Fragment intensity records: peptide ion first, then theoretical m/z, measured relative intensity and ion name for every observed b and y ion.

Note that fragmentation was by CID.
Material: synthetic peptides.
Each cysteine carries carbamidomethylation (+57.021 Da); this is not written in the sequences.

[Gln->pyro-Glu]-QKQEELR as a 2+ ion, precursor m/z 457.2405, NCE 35
175.119 : 450 = y1; 240.134 : 779 = b2
249.121 : 60 = b4++; 273.648 : 20 = y4++
288.203 : 999 = y2; 313.643 : 50 = b5++
337.677 : 330 = y5++; 368.193 : 200 = b3
370.185 : 110 = b6++; 401.725 : 60 = y6++
417.246 : 959 = y3; 497.235 : 170 = b4
546.288 : 999 = y4; 626.278 : 220 = b5
674.347 : 929 = y5; 739.362 : 190 = b6

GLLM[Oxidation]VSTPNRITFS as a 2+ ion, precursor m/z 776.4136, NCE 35
253.118 : 80 = y2; 284.197 : 10 = b3
354.166 : 80 = y3; 431.232 : 70 = b4
467.250 : 60 = y4; 468.251 : 10 = y8++
530.301 : 180 = b5; 543.292 : 30 = b10++
599.834 : 80 = b11++; 617.333 : 160 = b6
623.351 : 60 = y5; 634.819 : 60 = y11++
650.358 : 649 = b12++; 691.361 : 170 = y12++
718.380 : 220 = b7; 723.892 : 999 = b13++
737.394 : 30 = y6; 747.903 : 20 = y13++
834.447 : 599 = y7; 929.476 : 20 = b9
935.495 : 270 = y8; 1022.527 : 400 = y9
1085.577 : 100 = b10; 1121.595 : 110 = y10
1198.661 : 430 = b11; 1268.630 : 50 = y11
1299.709 : 230 = b12

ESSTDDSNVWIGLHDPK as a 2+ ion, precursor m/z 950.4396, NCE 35
359.193 : 20 = y3; 405.162 : 10 = b4
496.251 : 70 = y4; 520.189 : 20 = b5
609.336 : 40 = y5; 633.336 : 50 = y11++
635.216 : 30 = b6; 666.357 : 320 = y6
690.849 : 70 = y12++; 722.247 : 100 = b7
748.362 : 30 = y13++; 771.347 : 20 = b14++
779.441 : 160 = y7; 798.886 : 30 = y14++
828.860 : 20 = b15++; 836.290 : 20 = b8
842.402 : 80 = y15++; 877.387 : 20 = b16++
885.918 : 70 = y16++; 935.359 : 90 = b9
965.520 : 300 = y8; 1064.589 : 70 = y9
1121.438 : 40 = b10; 1178.632 : 50 = y10
1234.522 : 100 = b11; 1265.664 : 130 = y11
1291.544 : 20 = b12; 1380.691 : 60 = y12
1404.628 : 10 = b13; 1495.718 : 20 = y13
1541.687 : 50 = b14; 1656.714 : 999 = b15